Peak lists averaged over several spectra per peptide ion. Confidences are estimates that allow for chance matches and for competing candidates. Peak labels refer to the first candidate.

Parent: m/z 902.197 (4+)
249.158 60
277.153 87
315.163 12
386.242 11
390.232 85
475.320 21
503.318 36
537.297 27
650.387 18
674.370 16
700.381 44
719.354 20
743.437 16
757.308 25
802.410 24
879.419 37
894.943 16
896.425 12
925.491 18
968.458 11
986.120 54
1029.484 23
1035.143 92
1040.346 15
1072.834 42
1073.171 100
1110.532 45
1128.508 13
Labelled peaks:
* 802.410 = y6
* 986.120 = y26^3
* 1035.143 = y27^3 +F
* 1072.834 = y28^3 +I
* 1110.532 = y29^3 +L
* 277.153 = b2 +YL
* 390.232 = b3 +L
* 503.318 = b4 +I
* 650.387 = b5 +F
* 249.158 = a2
* 475.320 = a4
* 1073.171 = y28^3 13C
Best candidate: YLLIFGGGSHATC[Carbamidomethyl]FNDLHVLDLQTMEWSRPK
P(correct): 0.60
Next best: other 0.40

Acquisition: Biological source: Zea mays. MS2 fragmentation method: CID.